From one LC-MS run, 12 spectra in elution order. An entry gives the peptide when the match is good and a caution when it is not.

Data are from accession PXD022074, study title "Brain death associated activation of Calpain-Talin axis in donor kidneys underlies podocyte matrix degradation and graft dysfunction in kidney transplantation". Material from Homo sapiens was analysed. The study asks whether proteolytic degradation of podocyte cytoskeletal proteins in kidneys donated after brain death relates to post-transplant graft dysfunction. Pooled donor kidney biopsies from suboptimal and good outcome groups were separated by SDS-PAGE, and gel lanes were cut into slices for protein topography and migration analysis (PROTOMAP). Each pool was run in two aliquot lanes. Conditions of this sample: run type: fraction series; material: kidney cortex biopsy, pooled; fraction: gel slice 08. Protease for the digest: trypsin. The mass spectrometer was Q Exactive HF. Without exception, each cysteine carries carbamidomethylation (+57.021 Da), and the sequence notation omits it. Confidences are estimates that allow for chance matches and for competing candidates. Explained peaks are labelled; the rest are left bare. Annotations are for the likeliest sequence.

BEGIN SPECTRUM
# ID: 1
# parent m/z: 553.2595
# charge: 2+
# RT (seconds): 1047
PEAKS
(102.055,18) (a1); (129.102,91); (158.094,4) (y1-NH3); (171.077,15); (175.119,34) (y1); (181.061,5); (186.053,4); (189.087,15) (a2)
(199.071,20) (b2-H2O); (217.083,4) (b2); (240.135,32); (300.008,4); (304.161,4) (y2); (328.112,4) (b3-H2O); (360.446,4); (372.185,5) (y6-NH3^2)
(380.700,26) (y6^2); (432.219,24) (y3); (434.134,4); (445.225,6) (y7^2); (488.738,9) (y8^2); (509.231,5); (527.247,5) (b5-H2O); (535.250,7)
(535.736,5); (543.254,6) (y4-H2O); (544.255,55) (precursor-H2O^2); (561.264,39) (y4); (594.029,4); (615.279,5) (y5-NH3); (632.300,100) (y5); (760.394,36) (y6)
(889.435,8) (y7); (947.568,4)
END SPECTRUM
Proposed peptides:
1. ESEKAEQER (almost certain)
Formula: C43H72N14O20
Protein: Isoform 2 of Epidermal growth factor receptor substrate 15-like 1 (EPS15L1, Q9UBC2-2)

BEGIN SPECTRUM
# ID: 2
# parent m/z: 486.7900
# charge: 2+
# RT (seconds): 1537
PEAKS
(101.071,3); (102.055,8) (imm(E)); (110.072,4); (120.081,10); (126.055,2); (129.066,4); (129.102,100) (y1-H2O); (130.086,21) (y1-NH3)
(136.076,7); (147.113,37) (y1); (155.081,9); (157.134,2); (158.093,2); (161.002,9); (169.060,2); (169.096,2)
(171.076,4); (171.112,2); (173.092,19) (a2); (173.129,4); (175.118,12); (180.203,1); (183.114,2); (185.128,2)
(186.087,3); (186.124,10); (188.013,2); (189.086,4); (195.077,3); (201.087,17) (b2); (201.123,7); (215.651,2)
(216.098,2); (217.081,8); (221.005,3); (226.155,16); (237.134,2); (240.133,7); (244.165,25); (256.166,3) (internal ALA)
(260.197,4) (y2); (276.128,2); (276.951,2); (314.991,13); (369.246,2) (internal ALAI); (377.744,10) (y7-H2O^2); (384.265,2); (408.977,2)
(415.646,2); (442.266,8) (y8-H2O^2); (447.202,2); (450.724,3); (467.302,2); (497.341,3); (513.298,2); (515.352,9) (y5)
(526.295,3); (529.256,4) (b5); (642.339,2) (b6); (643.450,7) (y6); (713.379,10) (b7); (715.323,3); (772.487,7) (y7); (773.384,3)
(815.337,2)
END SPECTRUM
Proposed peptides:
1. AEEKALAIK (almost certain)
Formula: C43H77N11O14
Protein: Neprilysin (MME, P08473)

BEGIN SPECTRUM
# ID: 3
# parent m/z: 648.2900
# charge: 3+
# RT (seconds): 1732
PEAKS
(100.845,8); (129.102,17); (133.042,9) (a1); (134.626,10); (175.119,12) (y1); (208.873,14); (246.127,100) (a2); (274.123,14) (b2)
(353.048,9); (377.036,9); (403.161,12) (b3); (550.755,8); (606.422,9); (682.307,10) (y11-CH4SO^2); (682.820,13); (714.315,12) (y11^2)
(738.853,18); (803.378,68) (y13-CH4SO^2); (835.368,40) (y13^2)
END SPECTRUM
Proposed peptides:
1. CIELCCGSVKEM(ox)RER (highly likely)
Formula: C75H131N25O27S4
Protein: Sodium/potassium-transporting ATPase subunit alpha-1 (ATP1A1, P05023)

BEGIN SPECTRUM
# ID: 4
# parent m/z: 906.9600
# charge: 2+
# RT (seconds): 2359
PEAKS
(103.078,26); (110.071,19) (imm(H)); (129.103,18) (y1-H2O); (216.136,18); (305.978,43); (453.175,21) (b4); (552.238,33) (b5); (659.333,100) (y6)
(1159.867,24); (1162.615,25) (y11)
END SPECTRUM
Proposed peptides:
1. EGHEVVGVFTVPDKDGK (highly likely)
Formula: C80H125N21O27
Protein: Cytosolic 10-formyltetrahydrofolate dehydrogenase (ALDH1L1, O75891)

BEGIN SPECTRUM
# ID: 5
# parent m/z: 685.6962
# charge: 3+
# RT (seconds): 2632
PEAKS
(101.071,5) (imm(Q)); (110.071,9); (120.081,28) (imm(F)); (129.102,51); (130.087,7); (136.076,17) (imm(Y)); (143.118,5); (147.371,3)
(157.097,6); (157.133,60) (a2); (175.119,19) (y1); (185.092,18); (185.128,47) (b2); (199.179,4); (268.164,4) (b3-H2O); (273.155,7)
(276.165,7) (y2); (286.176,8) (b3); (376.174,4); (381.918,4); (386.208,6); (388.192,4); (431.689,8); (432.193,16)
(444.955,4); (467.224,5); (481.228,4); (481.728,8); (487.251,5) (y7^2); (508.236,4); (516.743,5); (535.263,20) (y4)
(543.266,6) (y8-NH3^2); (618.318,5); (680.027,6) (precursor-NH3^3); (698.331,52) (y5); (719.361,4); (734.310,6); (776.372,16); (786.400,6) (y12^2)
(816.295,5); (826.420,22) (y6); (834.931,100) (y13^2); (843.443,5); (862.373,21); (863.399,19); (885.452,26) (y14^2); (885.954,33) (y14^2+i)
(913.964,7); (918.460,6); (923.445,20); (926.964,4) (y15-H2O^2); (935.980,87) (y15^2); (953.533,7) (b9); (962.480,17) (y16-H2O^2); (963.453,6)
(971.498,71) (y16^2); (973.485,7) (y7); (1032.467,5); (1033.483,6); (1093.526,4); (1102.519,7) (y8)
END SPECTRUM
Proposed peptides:
1. LATTPVRVDEFKYQMTR (almost certain)
Formula: C91H147N25O27S
Protein: Dimethylglycine dehydrogenase, mitochondrial (DMGDH, Q9UI17)

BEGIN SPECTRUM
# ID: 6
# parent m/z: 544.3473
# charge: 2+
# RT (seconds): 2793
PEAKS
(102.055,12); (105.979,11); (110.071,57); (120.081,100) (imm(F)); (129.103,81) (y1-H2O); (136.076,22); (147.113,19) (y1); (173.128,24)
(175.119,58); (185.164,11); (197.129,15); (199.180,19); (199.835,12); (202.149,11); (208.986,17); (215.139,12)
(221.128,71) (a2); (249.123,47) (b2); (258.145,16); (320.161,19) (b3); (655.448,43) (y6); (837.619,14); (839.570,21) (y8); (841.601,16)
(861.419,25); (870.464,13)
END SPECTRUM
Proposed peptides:
1. TFALPGIIKK (highly likely)
Formula: C53H90N12O12
Protein: F-BAR domain only protein 2 (FCHO2, Q0JRZ9)

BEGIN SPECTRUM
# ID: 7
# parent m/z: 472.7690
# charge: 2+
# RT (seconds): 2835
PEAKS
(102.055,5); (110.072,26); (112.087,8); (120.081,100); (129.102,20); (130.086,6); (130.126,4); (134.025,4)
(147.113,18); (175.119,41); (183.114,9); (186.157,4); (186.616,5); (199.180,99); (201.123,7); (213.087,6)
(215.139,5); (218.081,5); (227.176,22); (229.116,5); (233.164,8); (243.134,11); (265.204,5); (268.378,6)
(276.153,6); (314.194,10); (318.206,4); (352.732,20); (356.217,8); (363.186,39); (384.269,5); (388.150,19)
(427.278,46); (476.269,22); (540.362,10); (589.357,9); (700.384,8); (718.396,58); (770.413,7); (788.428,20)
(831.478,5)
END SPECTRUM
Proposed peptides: unassigned

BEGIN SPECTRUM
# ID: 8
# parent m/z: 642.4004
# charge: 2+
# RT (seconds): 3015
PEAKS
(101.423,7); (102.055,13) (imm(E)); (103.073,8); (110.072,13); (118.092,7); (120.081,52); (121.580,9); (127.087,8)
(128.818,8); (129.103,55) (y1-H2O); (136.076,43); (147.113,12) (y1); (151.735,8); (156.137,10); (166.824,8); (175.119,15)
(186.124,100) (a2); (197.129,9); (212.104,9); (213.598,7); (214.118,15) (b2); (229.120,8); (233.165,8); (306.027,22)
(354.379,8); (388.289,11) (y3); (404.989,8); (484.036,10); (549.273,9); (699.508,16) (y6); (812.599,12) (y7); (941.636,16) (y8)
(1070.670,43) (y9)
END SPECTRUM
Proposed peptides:
1. NVEELVIVLKK (almost certain)
Formula: C59H106N14O17
Protein: Coatomer subunit beta (COPB1, P53618)

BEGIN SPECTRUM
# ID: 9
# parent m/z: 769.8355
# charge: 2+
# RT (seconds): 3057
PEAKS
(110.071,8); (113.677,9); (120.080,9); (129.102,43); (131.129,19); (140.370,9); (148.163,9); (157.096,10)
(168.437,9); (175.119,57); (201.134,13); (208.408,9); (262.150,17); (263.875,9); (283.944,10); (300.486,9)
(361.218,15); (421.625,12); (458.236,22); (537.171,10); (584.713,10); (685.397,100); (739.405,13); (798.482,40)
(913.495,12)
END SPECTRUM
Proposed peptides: none found

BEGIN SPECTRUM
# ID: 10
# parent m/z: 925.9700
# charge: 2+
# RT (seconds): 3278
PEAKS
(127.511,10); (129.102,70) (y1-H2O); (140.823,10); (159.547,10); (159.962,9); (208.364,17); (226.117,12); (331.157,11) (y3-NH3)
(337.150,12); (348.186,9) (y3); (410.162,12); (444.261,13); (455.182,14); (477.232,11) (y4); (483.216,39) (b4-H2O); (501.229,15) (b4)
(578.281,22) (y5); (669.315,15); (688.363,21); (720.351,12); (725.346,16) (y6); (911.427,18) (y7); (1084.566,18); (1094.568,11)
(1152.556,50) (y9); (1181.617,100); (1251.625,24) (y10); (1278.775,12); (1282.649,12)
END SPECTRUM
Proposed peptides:
1. ENKEVVLQWFTENSK (almost certain)
Formula: C83H127N21O27
Protein: Aminopeptidase N (ANPEP, P15144)

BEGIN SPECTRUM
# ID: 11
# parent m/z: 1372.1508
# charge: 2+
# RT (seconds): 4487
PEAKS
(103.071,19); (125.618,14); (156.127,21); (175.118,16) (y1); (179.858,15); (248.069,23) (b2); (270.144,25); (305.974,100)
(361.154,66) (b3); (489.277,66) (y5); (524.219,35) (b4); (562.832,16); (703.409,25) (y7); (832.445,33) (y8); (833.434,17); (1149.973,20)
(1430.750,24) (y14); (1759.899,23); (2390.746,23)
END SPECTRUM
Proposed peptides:
1. SCLYVGM(ox)ASDNVDAAELVETIAATAR (highly likely)
Formula: C114H187N31O43S2
Protein: Pyridoxal-dependent decarboxylase domain-containing protein 1 (PDXDC1, Q6P996)

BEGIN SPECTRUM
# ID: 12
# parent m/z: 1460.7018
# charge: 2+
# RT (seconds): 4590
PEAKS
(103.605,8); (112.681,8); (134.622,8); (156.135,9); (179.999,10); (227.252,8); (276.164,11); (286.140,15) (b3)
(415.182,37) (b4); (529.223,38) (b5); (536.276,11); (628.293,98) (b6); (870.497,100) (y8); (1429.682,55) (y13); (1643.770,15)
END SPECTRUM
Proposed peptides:
1. (ac)-TAAENVCYTLINVPMDSEPPSEISLK (about even)